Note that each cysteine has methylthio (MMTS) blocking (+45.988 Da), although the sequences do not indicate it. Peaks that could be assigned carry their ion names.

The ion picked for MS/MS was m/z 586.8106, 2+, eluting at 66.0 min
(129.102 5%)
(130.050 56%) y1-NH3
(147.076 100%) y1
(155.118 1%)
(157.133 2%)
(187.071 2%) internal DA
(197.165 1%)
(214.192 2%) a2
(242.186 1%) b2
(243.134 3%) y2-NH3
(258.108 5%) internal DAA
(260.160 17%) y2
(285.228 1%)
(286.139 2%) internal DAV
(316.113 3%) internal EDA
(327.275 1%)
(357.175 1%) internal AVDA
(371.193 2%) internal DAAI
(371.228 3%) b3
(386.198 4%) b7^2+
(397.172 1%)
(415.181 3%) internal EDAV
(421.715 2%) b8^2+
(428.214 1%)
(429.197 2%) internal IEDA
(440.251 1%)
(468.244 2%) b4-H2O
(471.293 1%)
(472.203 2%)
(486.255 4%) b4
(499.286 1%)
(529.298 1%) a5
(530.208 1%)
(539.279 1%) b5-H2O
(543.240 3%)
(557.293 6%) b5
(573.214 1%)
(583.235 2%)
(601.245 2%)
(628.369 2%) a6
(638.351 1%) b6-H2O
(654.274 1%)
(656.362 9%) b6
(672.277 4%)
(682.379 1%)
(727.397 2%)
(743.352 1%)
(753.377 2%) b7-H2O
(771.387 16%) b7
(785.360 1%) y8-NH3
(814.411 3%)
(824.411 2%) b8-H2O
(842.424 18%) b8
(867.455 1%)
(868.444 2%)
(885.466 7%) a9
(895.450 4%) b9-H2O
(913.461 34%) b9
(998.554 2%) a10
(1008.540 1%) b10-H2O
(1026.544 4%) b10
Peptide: KIEDAVDAAIQ - 99%
Mods: none
Formula: C50H85N13O19
Calculated monoisotopic mass: 1171.6085 Da
Explained intensity: 88%
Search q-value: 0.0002
Protein match: Uncharacterized protein (AXG93_3506s1130, A0A176VKF2)
Specificity: one end was not made by the enzyme
Order taken from the database: K1-I2

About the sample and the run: The origin of the sample is Marchantia polymorpha. Digestion: trypsin. Peptides were fragmented with HCD and the spectra were recorded on Orbitrap Exploris 480.